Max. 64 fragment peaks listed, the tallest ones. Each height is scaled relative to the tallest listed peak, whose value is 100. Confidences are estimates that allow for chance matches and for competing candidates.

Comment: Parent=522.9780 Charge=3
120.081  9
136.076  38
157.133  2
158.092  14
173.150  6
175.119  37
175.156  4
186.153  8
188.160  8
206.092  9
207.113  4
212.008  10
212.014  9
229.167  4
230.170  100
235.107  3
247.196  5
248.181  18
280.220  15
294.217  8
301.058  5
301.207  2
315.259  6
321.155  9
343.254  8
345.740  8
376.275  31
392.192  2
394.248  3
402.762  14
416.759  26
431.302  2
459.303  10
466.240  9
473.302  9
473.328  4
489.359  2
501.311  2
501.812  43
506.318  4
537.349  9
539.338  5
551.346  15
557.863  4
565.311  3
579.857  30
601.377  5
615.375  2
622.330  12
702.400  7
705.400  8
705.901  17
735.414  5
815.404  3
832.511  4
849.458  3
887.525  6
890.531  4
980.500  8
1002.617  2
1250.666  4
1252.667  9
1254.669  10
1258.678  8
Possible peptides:
1. (+229.16)-K(+229.16)MNLGVGAYR | 99%
Mods: a TMT 6/10/11-plex tag on the N-terminus and a TMT 6/10/11-plex tag on K1
Calculated mass: 1565.9118 Da
Error: +0.3 ppm
Matched intensity: 56%
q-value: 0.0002
Protein match: Aspartate aminotransferase, mitochondrial (Got2, P05202)
Measured neutral mass: 1565.912 Da
Stretches of unproven order: none
Peak assignments: 136.076 imm. Y | 158.092 y1-NH3 | 175.119 y1 | 207.113 int. AY-CO | 230.170 tag ion | 235.107 int. AY | 294.217 b1++ | 321.155 y2-NH3 | 392.192 y3-NH3 | 416.759 b3++ | 466.240 y4 | 473.302 b4++ | 501.812 b5++ | 551.346 b6++ | 565.311 y5 | 579.857 b7++ | 615.375 b8++ | 622.330 y6 | 735.414 y7 | 832.511 b3 | 849.458 y8 | 980.500 y9 | 1002.617 b5

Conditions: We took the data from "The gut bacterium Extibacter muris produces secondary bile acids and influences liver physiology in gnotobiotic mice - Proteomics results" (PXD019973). Origin (species): Mus musculus. Experimental condition: material: liver. The protease here was trypsin. Acquired on Q Exactive HF.